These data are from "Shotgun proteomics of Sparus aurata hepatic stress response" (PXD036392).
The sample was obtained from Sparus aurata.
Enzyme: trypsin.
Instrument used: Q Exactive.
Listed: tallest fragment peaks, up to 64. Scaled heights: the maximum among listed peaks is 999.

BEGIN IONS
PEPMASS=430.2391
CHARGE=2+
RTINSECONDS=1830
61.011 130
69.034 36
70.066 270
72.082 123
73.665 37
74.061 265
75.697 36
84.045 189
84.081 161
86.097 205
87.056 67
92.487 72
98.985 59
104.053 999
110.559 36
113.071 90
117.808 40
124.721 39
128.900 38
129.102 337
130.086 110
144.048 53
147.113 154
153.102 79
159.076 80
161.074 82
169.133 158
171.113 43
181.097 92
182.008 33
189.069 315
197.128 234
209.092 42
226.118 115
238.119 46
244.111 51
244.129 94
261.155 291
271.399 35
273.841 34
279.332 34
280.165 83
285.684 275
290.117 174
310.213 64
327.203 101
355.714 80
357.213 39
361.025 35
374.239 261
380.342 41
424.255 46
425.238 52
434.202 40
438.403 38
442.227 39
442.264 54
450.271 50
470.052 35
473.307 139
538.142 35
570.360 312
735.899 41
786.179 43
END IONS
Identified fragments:
  70.066 P immonium
  72.082 V immonium
  74.061 T immonium
  84.081 K-NH3 immonium
  86.097 L/I immonium
  87.056 N immonium
  104.053 M immonium
  129.102 y_1-H2O
  130.086 y_1-NH3
  147.113 y_1
  159.076 internal-GT
  161.074 a_2
  169.133 internal-PV-CO
  189.069 b_2
  197.128 internal-PV
  244.129 y_2-NH3
  261.155 y_2
  285.684 y_5++
  290.117 b_3
  310.213 internal-PVL
  327.203 y_6-H2O++
  355.714 y_7-H2O++
  357.213 y_3-NH3
  374.239 y_3
  424.255 internal-PVLN
  473.307 y_4
  570.360 y_5
Call: MGTPVLNK
Assignment confidence: near certain, 99%
Formula: C37H66N10O11S
Theoretical neutral mass: 858.4633 Da
Matched intensity: 73%
Backbone bonds with an ion: 6 of 7
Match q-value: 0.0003
Protein: phosphoenolpyruvate carboxykinase (GTP) (LOC115570473, A0A671VR66)
Neutral mass: 858.464 Da
Order taken from the database: M1-G2